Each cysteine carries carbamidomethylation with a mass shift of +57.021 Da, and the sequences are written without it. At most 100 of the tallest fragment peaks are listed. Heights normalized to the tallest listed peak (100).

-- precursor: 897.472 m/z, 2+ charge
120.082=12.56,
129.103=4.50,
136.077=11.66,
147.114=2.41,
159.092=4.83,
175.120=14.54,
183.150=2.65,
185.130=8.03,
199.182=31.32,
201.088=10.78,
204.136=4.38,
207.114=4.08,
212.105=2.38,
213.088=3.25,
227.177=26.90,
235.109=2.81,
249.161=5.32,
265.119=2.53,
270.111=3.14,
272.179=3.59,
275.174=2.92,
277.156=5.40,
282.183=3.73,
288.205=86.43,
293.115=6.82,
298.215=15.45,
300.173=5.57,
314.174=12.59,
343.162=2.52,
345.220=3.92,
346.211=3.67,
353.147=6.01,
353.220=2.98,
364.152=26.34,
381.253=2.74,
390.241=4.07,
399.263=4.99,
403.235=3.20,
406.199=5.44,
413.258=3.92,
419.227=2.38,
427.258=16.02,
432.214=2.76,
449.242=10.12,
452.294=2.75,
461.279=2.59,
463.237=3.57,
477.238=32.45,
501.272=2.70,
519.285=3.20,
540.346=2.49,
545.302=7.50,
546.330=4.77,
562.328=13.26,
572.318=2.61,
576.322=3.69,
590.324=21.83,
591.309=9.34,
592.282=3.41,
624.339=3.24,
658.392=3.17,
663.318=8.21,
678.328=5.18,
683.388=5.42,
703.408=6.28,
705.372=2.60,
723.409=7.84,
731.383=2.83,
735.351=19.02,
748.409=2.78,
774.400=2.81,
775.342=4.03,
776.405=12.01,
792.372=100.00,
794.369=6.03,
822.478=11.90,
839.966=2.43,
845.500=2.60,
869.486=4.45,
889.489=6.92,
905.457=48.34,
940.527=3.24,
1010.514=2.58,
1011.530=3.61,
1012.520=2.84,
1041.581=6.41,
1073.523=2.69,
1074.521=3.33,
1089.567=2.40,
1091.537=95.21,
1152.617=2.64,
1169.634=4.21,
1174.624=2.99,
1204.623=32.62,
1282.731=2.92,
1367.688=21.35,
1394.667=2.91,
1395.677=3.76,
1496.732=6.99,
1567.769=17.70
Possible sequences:
* IIAEYIWIGGSGMDIR | 0.99
Modifications: none; Calculated monoisotopic mass: 1792.9182 Da; Intensity explained: 76%; Bond coverage: 12 of 15; Observed mass: 1792.929 Da; Order taken from the database: S11-M13
Peak identities: 175.120 y1 +R; 288.205 y2 +I; 403.235 y3 +D; 678.328 y6 +SGM; 735.351 y7 +G; 792.372 y8 +G; 905.457 y9 +I; 1091.537 y10 +W; 1204.623 y11 +I; 1367.688 y12 +Y; 1496.732 y13 +E; 1567.769 y14 +A; 227.177 b2 +II; 298.215 b3 +A; 427.258 b4 +E; 590.324 b5 +Y; 703.408 b6 +I; 889.489 b7 +W; 775.342 y8-NH3; 1073.523 y10-H2O; 1074.521 y10-NH3; 572.318 b5-H2O; 1041.581 b9-H2O; 199.182 a2; 399.263 a4; 562.328 a5; 185.130 int(IA); 201.088 int(AE); 249.161 int(YI-CO); 265.119 int(EY-CO); 272.179 int(IW-CO); 277.156 int(YI); 293.115 int(EY); 300.173 int(IW); 314.174 int(IAE); 364.152 int(AEY); 406.199 int(EYI); 413.258 int(IWI); 463.237 int(YIW); 477.238 int(IAEY); 576.322 int(YIWI); 592.282 int(EYIW); 136.077 Imm-Y; 159.092 Imm-W

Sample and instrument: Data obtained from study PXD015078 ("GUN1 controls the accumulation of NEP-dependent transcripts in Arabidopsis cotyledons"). Source species: Arabidopsis thaliana. Recorded for this sample: strain: Col-0; genotype: wild type; material: seedlings (cotyledons); treatment: lincomycin; time: 6 days after sowing; extract: soluble protein fraction. Enzyme: trypsin. Spectra from Q Exactive.